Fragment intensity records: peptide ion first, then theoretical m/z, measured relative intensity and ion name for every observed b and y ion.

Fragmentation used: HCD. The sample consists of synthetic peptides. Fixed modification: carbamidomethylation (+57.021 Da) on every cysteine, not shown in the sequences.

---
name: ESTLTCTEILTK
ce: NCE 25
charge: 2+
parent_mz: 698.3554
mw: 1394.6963
peaks:
  147.113: 8  # y(1)
  217.082: 6  # b(2)
  248.160: 16  # y(2)
  318.130: 15  # b(3)
  361.245: 18  # y(3)
  431.214: 6  # b(4)
  432.728: 2  # y(7) 2+
  474.329: 8  # y(4)
  483.252: 10  # y(8) 2+
  532.261: 4  # b(5)
  539.794: 7  # y(9) 2+
  590.318: 8  # y(10) 2+
  603.371: 7  # y(5)
  633.834: 3  # y(11) 2+
  704.419: 19  # y(6)
  864.450: 57  # y(7)
  922.382: 1  # b(8)
  965.497: 100  # y(8)
  1035.466: 2  # b(9)
  1078.581: 18  # y(9)
  1179.629: 9  # y(10)

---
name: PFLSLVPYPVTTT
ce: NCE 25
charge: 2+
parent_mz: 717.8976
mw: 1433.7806
peaks:
  120.066: 13  # y(1)
  221.113: 28  # y(2)
  245.128: 17  # b(2)
  322.161: 18  # y(3)
  358.213: 17  # b(3)
  445.245: 8  # b(4)
  518.282: 53  # y(5)
  558.329: 33  # b(5)
  657.397: 100  # b(6)
  681.345: 4  # y(6)
  754.450: 5  # b(7)
  778.398: 77  # y(7)
  877.467: 8  # y(8)
  917.513: 31  # b(8)
  1113.634: 20  # b(10)
  1214.682: 11  # b(11)

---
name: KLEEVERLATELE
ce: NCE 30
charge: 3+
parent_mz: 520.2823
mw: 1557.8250
peaks:
  148.060: 76  # y(1)
  242.186: 3  # b(2)
  261.145: 15  # y(2)
  371.229: 1  # b(3)
  442.745: 1  # b(7) 2+
  499.287: 2  # b(8) 2+
  500.271: 1  # b(4)
  534.806: 8  # b(9) 2+
  585.330: 14  # b(10) 2+
  599.340: 1  # b(5)
  649.851: 100  # b(11) 2+
  706.393: 27  # b(12) 2+

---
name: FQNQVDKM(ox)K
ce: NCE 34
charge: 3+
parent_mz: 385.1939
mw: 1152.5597
peaks:
  147.113: 48  # y(1)
  211.625: 5  # y(3) 2+
  269.139: 8  # y(4) 2+
  276.134: 81  # b(2)
  294.148: 85  # y(2)
  318.673: 10  # y(5) 2+
  382.702: 6  # y(6) 2+
  422.243: 44  # y(3)
  430.717: 5  # b(7) 2+
  439.724: 18  # y(7) 2+
  503.753: 6  # y(8) 2+
  518.236: 15  # b(4)
  537.270: 100  # y(4)
  636.339: 60  # y(5)
  764.397: 8  # y(6)
  878.440: 5  # y(7)